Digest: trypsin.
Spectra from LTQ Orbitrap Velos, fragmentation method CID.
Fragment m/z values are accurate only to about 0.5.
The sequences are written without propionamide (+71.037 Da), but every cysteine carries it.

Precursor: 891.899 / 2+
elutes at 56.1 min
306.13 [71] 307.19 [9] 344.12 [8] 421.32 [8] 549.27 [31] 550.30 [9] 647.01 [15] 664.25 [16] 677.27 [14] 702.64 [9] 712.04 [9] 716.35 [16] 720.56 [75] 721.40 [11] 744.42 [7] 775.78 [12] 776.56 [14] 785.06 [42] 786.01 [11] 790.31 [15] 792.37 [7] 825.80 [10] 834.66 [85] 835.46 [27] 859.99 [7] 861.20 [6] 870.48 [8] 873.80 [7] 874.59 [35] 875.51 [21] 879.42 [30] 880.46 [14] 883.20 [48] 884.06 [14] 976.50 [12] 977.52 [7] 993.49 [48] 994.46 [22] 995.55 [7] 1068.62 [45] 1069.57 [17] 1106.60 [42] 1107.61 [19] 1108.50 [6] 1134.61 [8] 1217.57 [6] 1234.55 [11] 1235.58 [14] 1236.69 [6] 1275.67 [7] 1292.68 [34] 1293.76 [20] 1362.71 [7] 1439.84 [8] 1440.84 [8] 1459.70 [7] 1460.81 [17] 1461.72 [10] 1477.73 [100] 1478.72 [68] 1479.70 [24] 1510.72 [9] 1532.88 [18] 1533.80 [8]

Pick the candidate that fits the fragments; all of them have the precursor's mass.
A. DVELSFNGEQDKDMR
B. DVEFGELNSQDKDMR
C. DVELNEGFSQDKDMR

DVEFGELNSQDKDMR (B). The number of matched b and y ions is 13 for A, 21 for B and 14 for C.

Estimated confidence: secure
Explained peaks:
  306.13 y2
  421.32 y3
  549.27 y4
  664.25 y5
  792.37 y6
  879.42 y7
  993.49 y8
  1106.60 y9
  1235.58 y10
  1292.68 y11
  647.01 y11^2
  1439.84 y12
  720.56 y12^2
  785.06 y13^2
  834.66 y14^2
  344.12 b3
  677.27 b6
  790.31 b7
  1234.55 b11
  1362.71 b12
  1477.73 b13
  976.50 y8-17
  1275.67 y11-17
  1459.70 b13-18
  883.20 p-18^2
  550.30 y4+i
  880.46 y7+i
  977.52 y8-17+i
  994.46 y8+i
  1107.61 y9+i
  1236.69 y10+i
  1293.76 y11+i
  1440.84 y12+i
  1478.72 b13+i